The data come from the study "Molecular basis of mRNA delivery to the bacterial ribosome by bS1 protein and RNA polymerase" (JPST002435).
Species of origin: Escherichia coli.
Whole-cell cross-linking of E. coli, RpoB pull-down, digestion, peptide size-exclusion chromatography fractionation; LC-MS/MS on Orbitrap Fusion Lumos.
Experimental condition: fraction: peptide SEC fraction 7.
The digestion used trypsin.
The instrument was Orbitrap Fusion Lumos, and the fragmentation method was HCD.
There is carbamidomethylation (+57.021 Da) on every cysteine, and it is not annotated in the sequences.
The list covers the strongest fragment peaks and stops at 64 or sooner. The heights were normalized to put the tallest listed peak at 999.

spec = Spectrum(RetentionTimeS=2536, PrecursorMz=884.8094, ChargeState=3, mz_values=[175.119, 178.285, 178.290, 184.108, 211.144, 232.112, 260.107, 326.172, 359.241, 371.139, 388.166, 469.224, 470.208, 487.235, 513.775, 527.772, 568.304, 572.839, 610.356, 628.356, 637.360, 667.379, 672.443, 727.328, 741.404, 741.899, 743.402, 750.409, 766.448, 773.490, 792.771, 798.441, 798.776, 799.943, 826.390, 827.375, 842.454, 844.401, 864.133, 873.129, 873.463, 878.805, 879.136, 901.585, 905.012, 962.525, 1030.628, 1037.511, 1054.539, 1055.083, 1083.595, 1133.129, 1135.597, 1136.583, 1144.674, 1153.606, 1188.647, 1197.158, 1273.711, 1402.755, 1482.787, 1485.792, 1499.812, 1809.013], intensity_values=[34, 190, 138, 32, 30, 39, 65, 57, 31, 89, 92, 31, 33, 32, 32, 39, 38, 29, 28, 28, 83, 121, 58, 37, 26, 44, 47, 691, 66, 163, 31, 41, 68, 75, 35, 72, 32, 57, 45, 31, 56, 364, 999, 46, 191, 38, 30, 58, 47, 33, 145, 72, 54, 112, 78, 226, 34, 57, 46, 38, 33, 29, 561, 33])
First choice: not identified